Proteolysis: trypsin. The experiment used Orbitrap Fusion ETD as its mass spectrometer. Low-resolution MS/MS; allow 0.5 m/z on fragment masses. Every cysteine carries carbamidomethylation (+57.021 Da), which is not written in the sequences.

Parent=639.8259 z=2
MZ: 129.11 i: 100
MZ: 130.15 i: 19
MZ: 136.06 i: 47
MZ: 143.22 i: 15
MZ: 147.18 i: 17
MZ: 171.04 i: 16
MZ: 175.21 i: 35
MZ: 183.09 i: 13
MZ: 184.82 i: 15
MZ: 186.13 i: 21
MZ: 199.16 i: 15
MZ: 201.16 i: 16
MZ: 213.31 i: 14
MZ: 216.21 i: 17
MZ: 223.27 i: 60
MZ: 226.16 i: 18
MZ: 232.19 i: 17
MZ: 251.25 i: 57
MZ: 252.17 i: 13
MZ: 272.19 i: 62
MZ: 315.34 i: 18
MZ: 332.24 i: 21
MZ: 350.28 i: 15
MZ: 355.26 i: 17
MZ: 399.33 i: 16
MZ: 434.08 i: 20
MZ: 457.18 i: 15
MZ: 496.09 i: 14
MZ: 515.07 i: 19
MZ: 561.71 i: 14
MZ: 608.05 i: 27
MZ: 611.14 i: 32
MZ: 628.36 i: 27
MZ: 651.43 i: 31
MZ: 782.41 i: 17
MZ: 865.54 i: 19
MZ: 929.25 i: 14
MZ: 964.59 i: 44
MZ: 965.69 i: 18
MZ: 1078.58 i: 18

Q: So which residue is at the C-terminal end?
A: R, arginine.

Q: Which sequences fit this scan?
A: HLVM[Oxidation]MPHIER
ID confidence: high, 90%
Close rivals: HLVMM[Oxidation]PHIER [very low, 5%]
Too few site-determining ions to place the modification firmly.

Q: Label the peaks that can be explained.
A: a2 (223.27), b2 (251.25), y1 (175.21), y5 (651.43), b5 (628.36), b3-H2O (332.24), y8++ (515.07), y6 (782.41), y3-H2O (399.33), b3 (350.28)

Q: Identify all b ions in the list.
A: b2, b3 and b5.

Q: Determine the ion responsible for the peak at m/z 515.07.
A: Ion y8++ is the peak at m/z 515.07: the last 8 residues (VMMPHIER), charge 2+.